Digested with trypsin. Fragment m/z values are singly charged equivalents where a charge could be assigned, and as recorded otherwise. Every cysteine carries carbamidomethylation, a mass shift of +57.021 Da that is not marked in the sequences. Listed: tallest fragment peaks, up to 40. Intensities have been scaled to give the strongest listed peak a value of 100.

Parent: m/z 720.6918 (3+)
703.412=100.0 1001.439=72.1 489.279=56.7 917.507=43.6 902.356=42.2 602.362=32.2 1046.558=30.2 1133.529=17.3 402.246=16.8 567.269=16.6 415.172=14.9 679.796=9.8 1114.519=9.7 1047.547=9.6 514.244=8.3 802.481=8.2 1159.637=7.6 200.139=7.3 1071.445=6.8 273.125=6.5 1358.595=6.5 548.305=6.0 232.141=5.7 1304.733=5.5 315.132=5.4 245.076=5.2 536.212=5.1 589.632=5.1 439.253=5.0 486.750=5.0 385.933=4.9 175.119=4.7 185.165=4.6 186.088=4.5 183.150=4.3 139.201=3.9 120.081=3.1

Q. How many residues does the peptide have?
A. 20 residues.

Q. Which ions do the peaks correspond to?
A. [(175.12, "y1"), (232.14, "y2"), (402.25, "y4"), (489.28, "y5"), (602.36, "y6"), (703.41, "y7"), (802.48, "y8"), (917.51, "y9"), (1046.56, "y10"), (1159.64, "y11"), (415.17, "b3"), (514.24, "b4"), (902.36, "b8"), (1001.44, "b9"), (1114.52, "b10"), (1358.60, "b12"), (679.80, "b12^2"), (245.08, "ED internal")]

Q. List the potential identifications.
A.
1. YNHVN[+0.9840]SGEVLEDVTLSVAGR | very likely

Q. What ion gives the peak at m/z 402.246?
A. m/z 402.246 represents y4, namely the last 4 residues (VAGR), charge 1+.

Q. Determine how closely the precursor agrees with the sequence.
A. The m/z calculates to 720.6904, so the error is +1.9 ppm.